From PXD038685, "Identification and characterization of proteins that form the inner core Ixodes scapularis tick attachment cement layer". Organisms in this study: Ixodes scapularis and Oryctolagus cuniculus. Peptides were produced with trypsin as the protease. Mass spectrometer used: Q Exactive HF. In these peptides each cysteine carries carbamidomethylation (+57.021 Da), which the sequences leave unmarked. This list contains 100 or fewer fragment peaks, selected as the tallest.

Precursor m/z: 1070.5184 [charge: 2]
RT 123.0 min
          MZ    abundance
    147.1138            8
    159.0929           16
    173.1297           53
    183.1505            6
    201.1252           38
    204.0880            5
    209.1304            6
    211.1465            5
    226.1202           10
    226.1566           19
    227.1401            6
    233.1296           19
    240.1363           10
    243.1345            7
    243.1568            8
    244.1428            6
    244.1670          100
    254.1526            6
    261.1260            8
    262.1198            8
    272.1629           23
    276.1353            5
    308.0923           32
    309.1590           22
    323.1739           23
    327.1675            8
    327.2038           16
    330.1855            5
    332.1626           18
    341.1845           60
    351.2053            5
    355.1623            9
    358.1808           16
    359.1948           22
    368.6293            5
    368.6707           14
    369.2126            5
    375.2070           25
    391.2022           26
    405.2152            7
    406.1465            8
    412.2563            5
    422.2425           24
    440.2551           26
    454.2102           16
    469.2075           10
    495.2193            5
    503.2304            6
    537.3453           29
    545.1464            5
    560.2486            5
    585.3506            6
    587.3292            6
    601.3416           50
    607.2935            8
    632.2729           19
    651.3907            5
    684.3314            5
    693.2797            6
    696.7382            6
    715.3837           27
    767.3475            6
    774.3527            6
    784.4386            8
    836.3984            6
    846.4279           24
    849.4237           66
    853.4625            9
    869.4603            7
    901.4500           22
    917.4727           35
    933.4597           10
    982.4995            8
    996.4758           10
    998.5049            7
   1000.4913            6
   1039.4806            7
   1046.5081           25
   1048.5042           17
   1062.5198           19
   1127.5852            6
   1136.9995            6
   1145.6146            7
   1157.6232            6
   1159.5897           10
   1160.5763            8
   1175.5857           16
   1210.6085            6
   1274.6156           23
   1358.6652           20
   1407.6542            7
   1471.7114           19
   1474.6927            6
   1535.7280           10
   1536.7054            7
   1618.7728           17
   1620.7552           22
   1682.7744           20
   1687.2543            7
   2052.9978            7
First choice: SIASVFNM[+15.9949]DLEAMNPIM[+15.9949]PK
Est. probability: 98%
Also possible: n/a
Mods: oxidation on M8 and oxidation on M17
Chemical formula: C92H150N22O30S3
Precursor error: +8.0 ppm
Explained intensity: 52%
Bond coverage: 15 of 18
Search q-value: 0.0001
Organism: Ixodes scapularis
Residues whose order the peaks leave open: F6-M8, P15-I16
Marked peaks: y1 (147.1138), a2 (173.1297), int. PI-CO (183.1505), b2 (201.1252), int. PI (211.1465), y2-H2O (226.1566), y2-NH3 (227.1401), int. LE (243.1345), y2 (244.1670), b3-H2O (254.1526), int. IM[+15.9949] (261.1260), int. FN (262.1198), b3 (272.1629), y3-CH4SO (327.2038), b4-H2O (341.1845), int. PIM[+15.9949] (358.1808), b4 (359.1948), y3 (391.2022), int. ASVF (405.2152), b5-H2O (440.2551), y5-CH4SO (537.3453), b6-H2O (587.3292), y5 (601.3416), y6-CH4SO (651.3907), y6 (715.3837), y7 (846.4279), y8-CH4SO (853.4625), y8 (917.4727), y9 (1046.5081), y10 (1159.5897), y11 (1274.6156), b13-H2O (1407.6542), y13-CH4SO (1471.7114), y14-CH4SO (1618.7728), y14 (1682.7744), y18 (2052.9978)